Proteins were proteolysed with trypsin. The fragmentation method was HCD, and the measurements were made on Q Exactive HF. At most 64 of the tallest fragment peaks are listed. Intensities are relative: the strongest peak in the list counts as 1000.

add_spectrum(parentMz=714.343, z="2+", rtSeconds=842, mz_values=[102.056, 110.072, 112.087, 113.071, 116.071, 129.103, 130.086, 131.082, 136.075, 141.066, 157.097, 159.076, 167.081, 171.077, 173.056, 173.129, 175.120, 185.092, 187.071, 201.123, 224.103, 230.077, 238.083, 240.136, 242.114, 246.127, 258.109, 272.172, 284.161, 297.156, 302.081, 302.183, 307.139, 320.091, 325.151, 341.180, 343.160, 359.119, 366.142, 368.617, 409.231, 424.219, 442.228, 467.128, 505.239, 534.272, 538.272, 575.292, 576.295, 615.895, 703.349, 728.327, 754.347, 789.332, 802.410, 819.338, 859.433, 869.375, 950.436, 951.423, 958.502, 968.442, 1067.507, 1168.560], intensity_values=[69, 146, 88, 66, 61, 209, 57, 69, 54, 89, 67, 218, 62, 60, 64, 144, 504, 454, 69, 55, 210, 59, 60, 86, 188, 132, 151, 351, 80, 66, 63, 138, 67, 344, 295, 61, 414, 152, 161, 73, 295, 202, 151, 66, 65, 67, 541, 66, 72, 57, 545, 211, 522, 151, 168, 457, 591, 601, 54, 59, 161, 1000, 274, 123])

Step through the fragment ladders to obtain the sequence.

The precursor is at m/z 714.343, its charge is 2+, and its neutral mass is 1426.671 Da.

From a start of water plus a proton (19.018), the y ions read from the C-terminal end:
y1 175.120: +156.102 = R
y2 272.172: +97.052 = P
y3 409.231: +137.059 = H
y4 538.272: +129.041 = E
y6 754.347: +216.075 = a gap (could be D + T, or E + S, in either order)
y7 869.375: +115.028 = D
y8 968.442: +99.067 = V
y9 1067.507: +99.065 = V
y10 1168.560: +101.053 = T
What remains between the final y ion and the whole peptide (MH+)? 259.12 = a gap (could be C(+57.02) + V, or K + M, or M + Q, in either order)

So far the sequence reads <259.12>TVVD<216.075>EHPR, with masses in place of the unread parts.

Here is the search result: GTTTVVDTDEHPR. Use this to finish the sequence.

259.12 = GTT (calculated 259.117)
216.075 = TD (calculated 216.075)
Total: 1426.669 Da calculated, 1426.671 Da from the precursor.

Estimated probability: 0.99
Explained peaks:
102.056	immonium E
110.072	immonium H
112.087	immonium R-NH3
131.082	a2
141.066	b2-H2O
159.076	b2
173.129	int(TV-CO)
175.120	y1
201.123	int(TV)
242.114	b3-H2O
272.172	y2
343.160	b4-H2O
409.231	y3
442.228	b5-H2O
538.272	y4
754.347	y6
869.375	y7
950.436	y8-H2O
951.423	y8-NH3
968.442	y8
1067.507	y9
1168.560	y10
Apparently also in the isolation window: DGM[+15.9949]M[+15.9949]VGVGAGQQSR (2+), giving b2 173.056, b3 320.091, b4 467.128, y5 575.292, y7 703.349, y9 859.433, y10 958.502